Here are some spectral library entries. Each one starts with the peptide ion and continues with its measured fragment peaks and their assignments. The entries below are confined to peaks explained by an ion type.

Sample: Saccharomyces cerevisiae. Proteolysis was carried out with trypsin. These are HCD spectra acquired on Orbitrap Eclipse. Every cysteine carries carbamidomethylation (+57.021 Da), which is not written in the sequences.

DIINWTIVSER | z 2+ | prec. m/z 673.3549
159.091   82 Imm-W,
175.118   73 y1,
199.180   467 II-CO internal,
200.139   40 IN-CO internal,
201.123   685 a2,
227.175   157 II internal,
228.134   134 IN internal,
229.117   456 b2,
273.134   44 NW-CO internal,
301.129   55 NW internal,
304.161   31 y2,
342.201   123 b3,
391.192   195 y3,
414.211   36 INW internal,
456.244   90 b4,
490.261   297 y4,
550.792   30 y9-NH3++,
551.292   32 y9-NH3++ iso1,
603.344   308 y5,
614.325   32 a5,
625.296   34 b5-NH3,
642.324   86 b5,
664.843   174 precursor-NH3++,
704.391   797 y6,
726.344   30 b6-NH3,
743.364   37 b6,
872.452   42 y7-H2O,
890.469   653 y7,
987.487   117 y8-NH3,
1004.511   1000 y8,
1100.568   61 y9-NH3,
1117.593   327 y9
Probability: 99%